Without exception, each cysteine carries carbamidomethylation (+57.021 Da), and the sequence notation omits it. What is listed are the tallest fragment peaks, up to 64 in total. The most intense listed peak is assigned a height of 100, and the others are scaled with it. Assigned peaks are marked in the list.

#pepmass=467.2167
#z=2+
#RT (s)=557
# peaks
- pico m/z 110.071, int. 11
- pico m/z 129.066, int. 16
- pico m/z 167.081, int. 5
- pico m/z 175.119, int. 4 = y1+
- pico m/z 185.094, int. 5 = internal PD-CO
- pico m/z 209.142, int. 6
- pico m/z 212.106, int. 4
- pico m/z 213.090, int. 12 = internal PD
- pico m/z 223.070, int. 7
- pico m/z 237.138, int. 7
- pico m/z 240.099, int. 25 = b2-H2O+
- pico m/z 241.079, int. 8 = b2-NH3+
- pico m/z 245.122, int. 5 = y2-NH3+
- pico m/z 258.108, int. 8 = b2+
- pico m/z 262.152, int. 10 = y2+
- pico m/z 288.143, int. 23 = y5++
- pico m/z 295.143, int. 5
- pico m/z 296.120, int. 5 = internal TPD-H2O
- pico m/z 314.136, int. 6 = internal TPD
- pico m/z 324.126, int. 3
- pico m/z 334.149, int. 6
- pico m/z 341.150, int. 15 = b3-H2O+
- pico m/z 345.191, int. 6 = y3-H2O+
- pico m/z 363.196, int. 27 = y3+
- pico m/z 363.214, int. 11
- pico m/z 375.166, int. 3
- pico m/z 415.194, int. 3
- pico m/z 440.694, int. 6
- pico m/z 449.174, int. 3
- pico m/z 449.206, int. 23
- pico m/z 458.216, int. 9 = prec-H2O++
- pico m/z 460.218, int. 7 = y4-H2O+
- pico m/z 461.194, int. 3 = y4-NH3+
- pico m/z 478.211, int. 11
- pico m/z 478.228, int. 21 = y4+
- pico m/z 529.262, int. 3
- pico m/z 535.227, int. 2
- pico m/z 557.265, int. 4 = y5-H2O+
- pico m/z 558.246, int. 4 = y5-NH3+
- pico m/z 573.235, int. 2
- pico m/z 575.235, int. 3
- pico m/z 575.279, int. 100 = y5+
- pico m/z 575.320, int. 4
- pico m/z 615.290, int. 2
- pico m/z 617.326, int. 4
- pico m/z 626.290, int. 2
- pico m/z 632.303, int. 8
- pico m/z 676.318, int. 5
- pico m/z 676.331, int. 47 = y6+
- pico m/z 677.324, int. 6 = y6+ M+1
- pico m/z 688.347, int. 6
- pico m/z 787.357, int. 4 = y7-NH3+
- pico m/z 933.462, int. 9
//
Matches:
- EQTPDTSR | secure, 99%
Elemental formula: C36H60N12O17
Theoretical neutral mass: 932.4199 Da
Bond coverage: 6 of 7
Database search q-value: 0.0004
Precursor neutral mass: 932.419 Da

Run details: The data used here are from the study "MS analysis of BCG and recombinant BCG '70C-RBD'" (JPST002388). Conditions of this sample: organism: Mycobacterium bovis BCG; medium: Sauton medium; extract: SDS-PAGE gel band, in-gel trypsin digest. The digest was prepared with trypsin. Acquisition instrument: TripleTOF 5600.